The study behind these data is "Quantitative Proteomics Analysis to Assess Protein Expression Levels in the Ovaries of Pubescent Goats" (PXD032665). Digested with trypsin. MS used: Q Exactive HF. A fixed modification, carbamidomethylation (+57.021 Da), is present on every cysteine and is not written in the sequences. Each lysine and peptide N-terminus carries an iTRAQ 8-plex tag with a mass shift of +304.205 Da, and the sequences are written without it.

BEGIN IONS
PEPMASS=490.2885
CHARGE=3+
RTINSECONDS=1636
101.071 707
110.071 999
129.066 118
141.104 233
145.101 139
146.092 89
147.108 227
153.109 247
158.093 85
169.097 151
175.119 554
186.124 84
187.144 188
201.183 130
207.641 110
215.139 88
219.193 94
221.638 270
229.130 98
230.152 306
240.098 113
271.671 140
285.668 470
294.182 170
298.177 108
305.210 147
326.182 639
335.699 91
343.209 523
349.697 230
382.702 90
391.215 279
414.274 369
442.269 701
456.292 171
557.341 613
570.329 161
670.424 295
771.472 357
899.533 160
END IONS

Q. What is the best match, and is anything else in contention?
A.
1. HQQTITIPAR | confident

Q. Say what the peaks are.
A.
101.071: immonium Q
110.071: immonium H
141.104: int PA-CO
158.093: y(1)-NH3
169.097: int PA
175.119: y(1)
187.144: int TI-CO
215.139: int TI
221.638: b(1)++
229.130: y(2)-NH3
285.668: b(2)++
305.210: tag ion
326.182: y(3)-NH3
343.209: y(3)
349.697: b(3)++
391.215: b(4)-H2O++
414.274: a(1)
442.269: b(1)
456.292: y(4)
557.341: y(5)
570.329: b(2)
670.424: y(6)
771.472: y(7)
899.533: y(8)

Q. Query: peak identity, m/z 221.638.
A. The ion b(1)++ gives the peak at m/z 221.638; it corresponds to the first residue (H), charge 2+.

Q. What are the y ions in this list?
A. y1, y3, y4, y5, y6, y7 and y8.

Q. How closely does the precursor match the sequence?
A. The expected m/z is 490.2894, making the error -1.9 ppm.

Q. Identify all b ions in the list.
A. b1, b2 and b3.